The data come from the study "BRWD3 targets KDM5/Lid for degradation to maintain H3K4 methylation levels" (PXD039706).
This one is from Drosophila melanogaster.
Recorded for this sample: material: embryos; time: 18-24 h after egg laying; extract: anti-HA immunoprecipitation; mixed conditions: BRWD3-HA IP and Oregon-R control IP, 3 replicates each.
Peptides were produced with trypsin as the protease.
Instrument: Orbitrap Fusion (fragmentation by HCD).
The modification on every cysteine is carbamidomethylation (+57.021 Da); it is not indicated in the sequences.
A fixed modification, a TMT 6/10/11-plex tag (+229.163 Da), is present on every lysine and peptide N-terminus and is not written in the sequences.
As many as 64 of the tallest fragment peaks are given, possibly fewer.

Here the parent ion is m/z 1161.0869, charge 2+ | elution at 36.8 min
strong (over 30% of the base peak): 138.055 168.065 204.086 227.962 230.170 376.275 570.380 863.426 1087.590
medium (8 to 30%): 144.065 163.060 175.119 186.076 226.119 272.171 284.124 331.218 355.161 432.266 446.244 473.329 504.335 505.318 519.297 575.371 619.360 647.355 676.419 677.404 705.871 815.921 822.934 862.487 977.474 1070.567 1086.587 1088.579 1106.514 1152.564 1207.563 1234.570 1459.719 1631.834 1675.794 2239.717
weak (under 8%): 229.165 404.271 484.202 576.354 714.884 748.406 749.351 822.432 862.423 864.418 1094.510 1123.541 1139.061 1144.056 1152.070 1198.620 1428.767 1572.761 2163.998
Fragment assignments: {"y(1) +K": 376.275, "y(2) +Q": 504.335, "y(3) +A": 575.371, "y(4) +T": 676.419, "y(6) +GE": 862.487, "y(8) +PQ": 1087.590, "b(1) +T": 331.218, "b(2) +T": 432.266, "b(3) +S": 519.297, "b(4) +Q": 647.355, "b(5) +T": 748.406, "b(6) +D": 863.426, "b(7) +N": 977.474, "b(8) +E": 1106.514, "b(9) +Q": 1234.570, "y(8)-NH3": 1070.567, "y(9)-NH3": 1198.620, "a(2)": 404.271, "a(4)": 619.360, "prec-H2O^2": 1152.070, "prec-NH3^2": 1152.564, "EQP internal": 355.161, "intact tag": 230.170}
Proposed peptide: TTSQTDNEQPQGETAQK
Chance of being right: 99%
Mods: only the fixed ones
Chemical formula: C89[13C]8H159N25[15N]2O38
Calculated monoisotopic mass: 2320.1548 Da
Mass error: +1.9 ppm
Share of listed intensity explained: 41%
Source protein: LD30155p (lost, Q9VN21)
Organism: Drosophila melanogaster
Residues whose order the peaks leave open: P10-Q11, G12-E13